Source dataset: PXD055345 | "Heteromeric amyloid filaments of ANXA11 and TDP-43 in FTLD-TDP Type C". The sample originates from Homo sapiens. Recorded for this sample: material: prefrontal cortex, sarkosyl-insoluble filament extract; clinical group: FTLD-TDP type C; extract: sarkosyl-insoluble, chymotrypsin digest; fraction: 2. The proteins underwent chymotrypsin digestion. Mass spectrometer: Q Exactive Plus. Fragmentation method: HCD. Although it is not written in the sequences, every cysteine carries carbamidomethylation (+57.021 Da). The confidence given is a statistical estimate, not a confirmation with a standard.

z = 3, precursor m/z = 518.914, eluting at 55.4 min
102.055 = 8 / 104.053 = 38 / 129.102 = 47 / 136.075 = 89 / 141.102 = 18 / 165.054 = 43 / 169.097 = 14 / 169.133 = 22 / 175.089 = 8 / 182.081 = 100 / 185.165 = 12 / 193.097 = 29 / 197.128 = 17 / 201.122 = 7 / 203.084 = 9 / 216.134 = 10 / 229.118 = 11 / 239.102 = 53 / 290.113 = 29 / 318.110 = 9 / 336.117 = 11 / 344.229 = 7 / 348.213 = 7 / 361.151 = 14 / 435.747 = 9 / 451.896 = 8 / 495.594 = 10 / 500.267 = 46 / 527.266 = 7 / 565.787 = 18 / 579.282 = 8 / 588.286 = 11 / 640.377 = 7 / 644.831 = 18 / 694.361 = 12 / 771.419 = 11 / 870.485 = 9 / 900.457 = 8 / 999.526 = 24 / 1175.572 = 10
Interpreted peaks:
182.081 → y1
239.102 → y2
216.134 → b2
344.229 → b3
640.377 → b7
771.419 → b8
870.485 → b9
435.747 → b9^2+
999.526 → b10
500.267 → b10^2+
565.787 → b11^2+
336.117 → y3-18
175.089 → AM-28 internal
201.122 → VE-28 internal
203.084 → AM internal
229.118 → VE internal
318.110 → MAD internal
527.266 → PGAAMV internal
102.055 → immonium E
104.053 → immonium M
136.075 → immonium Y
Call: KSKPGAAMVEMADGY
Confidence: near certain, 99%
Elemental formula: C66H107N17O22S2
Theoretical neutral mass: 1553.7218 Da
Matched intensity: 59%
Bonds covered: 9 of 14
Cleavage: one end was not made by the enzyme